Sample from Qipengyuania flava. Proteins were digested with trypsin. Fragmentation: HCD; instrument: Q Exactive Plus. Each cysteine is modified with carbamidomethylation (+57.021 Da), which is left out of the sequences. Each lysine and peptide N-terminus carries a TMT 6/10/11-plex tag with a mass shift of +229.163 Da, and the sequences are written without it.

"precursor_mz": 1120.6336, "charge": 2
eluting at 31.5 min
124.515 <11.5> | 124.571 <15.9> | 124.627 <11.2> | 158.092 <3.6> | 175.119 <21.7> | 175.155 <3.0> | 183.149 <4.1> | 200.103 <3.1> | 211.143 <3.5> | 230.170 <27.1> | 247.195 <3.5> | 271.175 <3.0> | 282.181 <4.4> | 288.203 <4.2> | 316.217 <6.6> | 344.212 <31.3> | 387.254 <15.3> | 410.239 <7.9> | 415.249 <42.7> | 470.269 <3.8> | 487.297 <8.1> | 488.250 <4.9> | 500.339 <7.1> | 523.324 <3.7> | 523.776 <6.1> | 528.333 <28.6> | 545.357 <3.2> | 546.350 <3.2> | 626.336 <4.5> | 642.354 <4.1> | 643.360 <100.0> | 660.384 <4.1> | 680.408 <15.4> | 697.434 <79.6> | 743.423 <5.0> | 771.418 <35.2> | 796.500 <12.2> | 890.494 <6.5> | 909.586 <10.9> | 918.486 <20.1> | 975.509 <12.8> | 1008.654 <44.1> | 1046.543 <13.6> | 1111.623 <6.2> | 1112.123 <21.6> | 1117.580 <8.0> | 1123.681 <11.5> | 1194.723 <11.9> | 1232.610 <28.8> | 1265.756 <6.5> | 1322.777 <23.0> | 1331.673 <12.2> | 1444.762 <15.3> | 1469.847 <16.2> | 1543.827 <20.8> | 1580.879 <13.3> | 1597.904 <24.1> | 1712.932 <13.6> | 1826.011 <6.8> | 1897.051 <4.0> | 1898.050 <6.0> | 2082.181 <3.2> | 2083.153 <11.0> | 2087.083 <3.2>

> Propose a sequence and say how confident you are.
NALDQFGAADVLVPIAQLR (near certain, 99%)

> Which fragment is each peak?
| m/z | ion |
|---|---|
| 158.092 | y1-17 |
| 175.119 | y1 |
| 183.149 | int(PI-28) |
| 200.103 | int(AQ) |
| 211.143 | int(PI) |
| 230.170 | whole tag |
| 271.175 | y2-17 |
| 282.181 | int(PIA) |
| 288.203 | y2 |
| 316.217 | a1 |
| 344.212 | b1 |
| 387.254 | a2 |
| 410.239 | int(PIAQ) |
| 415.249 | b2 |
| 470.269 | y4-17 |
| 487.297 | y4 |
| 500.339 | a3 |
| 523.324 | int(PIAQL) |
| 528.333 | b3 |
| 626.336 | b4-17 |
| 643.360 | b4 |
| 680.408 | y6-17 |
| 697.434 | y6 |
| 743.423 | a5 |
| 771.418 | b5 |
| 796.500 | y7 |
| 890.494 | a6 |
| 909.586 | y8 |
| 918.486 | b6 |
| 975.509 | b7 |
| 1008.654 | y9 |
| 1046.543 | b8 |
| 1111.623 | precursor-18^2 |
| 1112.123 | precursor-17^2 |
| 1117.580 | b9 |
| 1123.681 | y10 |
| 1194.723 | y11 |
| 1232.610 | b10 |
| 1265.756 | y12 |
| 1322.777 | y13 |
| 1331.673 | b11 |
| 1444.762 | b12 |
| 1469.847 | y14 |
| 1543.827 | b13 |
| 1580.879 | y15-17 |
| 1597.904 | y15 |
| 1712.932 | y16 |
| 1826.011 | y17 |
| 1897.051 | y18 |
| 1898.050 | y18 isotope |

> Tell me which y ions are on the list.
y1, y2, y4, y6, y7, y8, y9, y10, y11, y12, y13, y14, y15, y16, y17 and y18.